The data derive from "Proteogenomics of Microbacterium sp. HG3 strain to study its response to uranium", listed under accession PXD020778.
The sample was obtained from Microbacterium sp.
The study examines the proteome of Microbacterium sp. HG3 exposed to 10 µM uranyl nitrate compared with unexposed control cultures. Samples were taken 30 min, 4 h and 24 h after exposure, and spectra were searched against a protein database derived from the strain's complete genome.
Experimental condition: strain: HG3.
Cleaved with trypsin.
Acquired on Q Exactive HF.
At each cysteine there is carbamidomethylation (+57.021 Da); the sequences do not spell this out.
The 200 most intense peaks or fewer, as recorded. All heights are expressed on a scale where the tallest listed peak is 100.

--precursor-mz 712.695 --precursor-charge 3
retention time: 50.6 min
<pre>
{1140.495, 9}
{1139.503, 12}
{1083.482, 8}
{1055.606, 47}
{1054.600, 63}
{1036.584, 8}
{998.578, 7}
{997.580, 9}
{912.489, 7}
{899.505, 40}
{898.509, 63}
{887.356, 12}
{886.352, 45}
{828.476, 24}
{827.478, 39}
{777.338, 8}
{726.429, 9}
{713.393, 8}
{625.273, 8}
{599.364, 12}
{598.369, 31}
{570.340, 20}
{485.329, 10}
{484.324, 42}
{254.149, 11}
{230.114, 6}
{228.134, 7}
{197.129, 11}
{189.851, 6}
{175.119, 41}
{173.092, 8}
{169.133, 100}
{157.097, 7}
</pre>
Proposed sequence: VCHLDTCPVGVATQNPVLR
Probability correct: 0.99
Elemental formula: C90H150N28O28S2
Intensity explained: 89%
Bond coverage: 10 of 18
Order taken from the database: V1-D5, T6-C7, P8-V9, P16-L18
Fragment matches: internal VG = 157.097; internal PV-CO = 169.133; internal AT = 173.092; y1 = 175.119; internal PV = 197.129; internal GVA = 228.134; internal TQ = 230.114; internal PVG = 254.149; y4 = 484.324; y4 isotope = 485.329; y5 = 598.369; b5 = 625.273; y6 = 726.429; y7 = 827.478; y7 isotope = 828.476; b7 = 886.352; b7 isotope = 887.356; y8 = 898.509; y8 isotope = 899.505; y9 = 997.580; y9 isotope = 998.578; y10-H2O = 1036.584; y10 = 1054.600; y10 isotope = 1055.606; b10 = 1139.503